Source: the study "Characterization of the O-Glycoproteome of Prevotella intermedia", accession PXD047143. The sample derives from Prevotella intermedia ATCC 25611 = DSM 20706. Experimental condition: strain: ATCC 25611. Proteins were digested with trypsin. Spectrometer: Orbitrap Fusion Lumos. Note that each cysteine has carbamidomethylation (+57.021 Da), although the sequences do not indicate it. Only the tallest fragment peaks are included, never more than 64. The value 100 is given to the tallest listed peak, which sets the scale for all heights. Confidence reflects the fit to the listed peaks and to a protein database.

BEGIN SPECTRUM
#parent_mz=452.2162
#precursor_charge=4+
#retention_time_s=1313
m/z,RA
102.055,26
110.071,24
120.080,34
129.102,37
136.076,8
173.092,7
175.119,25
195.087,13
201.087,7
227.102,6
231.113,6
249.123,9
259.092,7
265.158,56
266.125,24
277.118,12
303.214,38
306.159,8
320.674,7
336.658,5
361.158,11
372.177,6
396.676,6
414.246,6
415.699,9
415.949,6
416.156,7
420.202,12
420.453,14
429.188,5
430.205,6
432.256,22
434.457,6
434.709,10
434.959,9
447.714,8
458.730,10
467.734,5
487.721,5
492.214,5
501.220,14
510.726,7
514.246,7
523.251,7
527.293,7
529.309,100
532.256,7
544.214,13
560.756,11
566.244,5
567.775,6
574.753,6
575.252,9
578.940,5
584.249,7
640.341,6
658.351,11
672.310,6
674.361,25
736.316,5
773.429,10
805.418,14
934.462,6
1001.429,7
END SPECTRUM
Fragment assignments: y(1) +R 175.12; y(2) +K 303.21; y(3) +E 432.26; y(4) +P 529.31; y(4)++ 265.16; y(5) +E 658.35; y(6) +F 805.42; y(7) +E 934.46; y(7)++ 467.73; y(8)++ +E 532.26; y(9)++ +A 567.78; y(12)+++ +YDK 514.25; y(13)++++ +H 420.20; y(14)+++ +G 578.94; y(14)++++ 434.46; b(3) +AGH 266.13; b(4) +Y 429.19; b(5) +D 544.21; b(6) +K 672.31; b(6)++ 336.66; b(7)++ +A 372.18; b(9) +EE 1001.43; b(9)++ 501.22; b(10)++ +F 574.75; y(3)-H2O 414.25; y(5)-H2O 640.34; y(5)-H2O++ 320.67; y(7)-H2O++ 458.73; y(8)-H2O++ 523.25; b(9)-H2O++ 492.21; b(10)-NH3++ 566.24; parent-H2O++++ 447.71; internal AE-CO 173.09; internal GH 195.09; internal AE 201.09; internal EP 227.10; internal EF-CO 249.12; internal EE 259.09; internal EF 277.12; internal HYD 416.16; Imm-E 102.06; Imm-H 110.07; Imm-F 120.08; Imm-Y 136.08; y(13)++++ isotope 420.45; y(14)++++ isotope 434.71; y(14)++++ 2nd isotope 434.96; b(10)++ isotope 575.25
Candidate: AGHYDKAEEFEPEKR
Assignment confidence: 99%
Modifications: none
Elemental formula: C79H116N22O27
Calculated monoisotopic mass: 1804.8380 Da
Mass error: -1.3 ppm
Backbone bonds with an ion: 14 of 14
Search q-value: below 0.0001
Measured neutral mass: 1804.836 Da